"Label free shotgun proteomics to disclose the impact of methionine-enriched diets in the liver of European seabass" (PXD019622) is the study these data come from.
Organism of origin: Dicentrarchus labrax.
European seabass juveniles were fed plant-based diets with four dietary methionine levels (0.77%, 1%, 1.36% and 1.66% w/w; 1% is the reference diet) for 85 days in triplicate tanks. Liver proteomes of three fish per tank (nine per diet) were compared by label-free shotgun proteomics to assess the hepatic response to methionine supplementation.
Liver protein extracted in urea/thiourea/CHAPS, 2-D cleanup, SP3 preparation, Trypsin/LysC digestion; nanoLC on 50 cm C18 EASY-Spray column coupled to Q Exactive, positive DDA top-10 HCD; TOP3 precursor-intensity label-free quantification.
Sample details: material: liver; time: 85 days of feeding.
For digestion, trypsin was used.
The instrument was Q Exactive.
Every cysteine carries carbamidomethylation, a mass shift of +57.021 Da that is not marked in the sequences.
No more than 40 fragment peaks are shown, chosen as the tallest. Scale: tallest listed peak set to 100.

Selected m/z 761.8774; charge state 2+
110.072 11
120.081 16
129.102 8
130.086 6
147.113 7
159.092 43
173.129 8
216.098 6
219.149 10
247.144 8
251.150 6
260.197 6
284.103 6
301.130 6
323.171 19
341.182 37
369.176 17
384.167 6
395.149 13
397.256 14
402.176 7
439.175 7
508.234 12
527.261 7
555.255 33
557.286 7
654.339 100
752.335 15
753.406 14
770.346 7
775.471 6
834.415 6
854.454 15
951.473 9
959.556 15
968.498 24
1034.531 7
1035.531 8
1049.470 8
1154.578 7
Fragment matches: 147.113 = y1; 260.197 = y2; 397.256 = y3; 557.286 = y4; 654.339 = y5; 753.406 = y6; 854.454 = y7; 968.498 = y8; 1154.578 = y9; 369.176 = b4; 555.255 = b5; 770.346 = b7; 129.102 = y1-18; 130.086 = y1-17; 951.473 = y8-17; 752.335 = b7-18; 341.182 = a4; 527.261 = a5; 216.098 = internal-NT; 251.150 = internal-HL; 301.130 = internal-WN; 384.167 = internal-WNT-18; 395.149 = internal-PCH; 402.176 = internal-WNT; 508.234 = internal-PCHL; 110.072 = immonium H; 159.092 = immonium W
Plausible peptides:
1. [-17.0265]-QGSIWNTVPCHLK (99%)
Elemental formula: C68H103N19O19S
Calculated mass: 1521.7398 Da
Precursor mass error: +0.3 ppm
Cleavages seen: 9 of 12
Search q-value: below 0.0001
Taxon: Dicentrarchus labrax
Neutral mass: 1521.740 Da
Order not fixed by the main ion series: Q1-I4